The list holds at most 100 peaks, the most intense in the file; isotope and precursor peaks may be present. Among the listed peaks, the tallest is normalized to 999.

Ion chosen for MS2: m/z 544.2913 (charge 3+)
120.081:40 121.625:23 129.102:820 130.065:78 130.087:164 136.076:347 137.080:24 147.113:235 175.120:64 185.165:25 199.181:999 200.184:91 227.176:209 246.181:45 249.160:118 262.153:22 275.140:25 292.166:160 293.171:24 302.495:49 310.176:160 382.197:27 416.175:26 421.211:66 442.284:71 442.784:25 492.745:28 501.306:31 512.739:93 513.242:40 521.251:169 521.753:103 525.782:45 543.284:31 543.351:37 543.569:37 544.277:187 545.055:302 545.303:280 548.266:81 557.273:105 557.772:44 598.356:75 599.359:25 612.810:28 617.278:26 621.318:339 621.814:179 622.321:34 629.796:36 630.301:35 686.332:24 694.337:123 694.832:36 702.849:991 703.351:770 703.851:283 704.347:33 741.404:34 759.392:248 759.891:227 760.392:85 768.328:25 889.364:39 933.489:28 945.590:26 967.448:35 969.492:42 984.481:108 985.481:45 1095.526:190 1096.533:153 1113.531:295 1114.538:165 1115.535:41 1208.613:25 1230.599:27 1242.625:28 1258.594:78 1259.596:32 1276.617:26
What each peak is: 199.181 [a2+]; 702.849 [y10++]; 129.102 [y1-H2O+]; 703.351 [y10++ 13C]; 136.076 [Y immonium]; 621.318 [y9++]; 1113.531 [y8+]; 703.851 [y10++ 13C2]; 759.392 [y11++]; 147.113 [y1+]; 759.891 [y11++ 13C]; 227.176 [b2+]; 1095.526 [y8-H2O+]; 621.814 [y9++ 13C]; 1114.538 [y8+ 13C]; 130.087 [y1-NH3+]; 292.166 [y2-H2O+]; 310.176 [y2+]; 1096.533 [y8-H2O+ 13C]; 694.337 [y10-NH3++]; 984.481 [y7+]; 557.273 [y8++]; 200.184 [a2+ 13C]; 760.392 [y11++ 13C2]; 548.266 [y8-H2O++]; 421.211 [y3-NH3+]; 985.481 [y7+ 13C]; 557.772 [y8++ 13C]; 1115.535 [y8+ 13C2]; 120.081 [F immonium]; 694.832 [y10-NH3++ 13C]; 741.404 [y5+]; 704.347 [y10++ 13C3]; 501.306 [b4-NH3+]; 492.745 [y7++]; 612.810 [y9-NH3++]; 137.080 [Y immonium 13C]; 293.171 [y2-H2O+ 13C]
Matches:
  IIYKENERFQYK - 99%
PTMs: none
Mass error: +0.4 ppm
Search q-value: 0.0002
From protein: Complement factor H (CFH, P08603)
Protein positions: 225-236
Taxon: Homo sapiens

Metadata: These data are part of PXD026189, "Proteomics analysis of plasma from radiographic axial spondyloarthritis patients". The sample derives from Homo sapiens. The sample: material: depleted plasma; time: baseline; treatment: none (pre-treatment); clinical group: axial spondyloarthritis, responder. The protein sample was treated with trypsin for digestion. Tandem mass spectra were obtained on Q Exactive HF.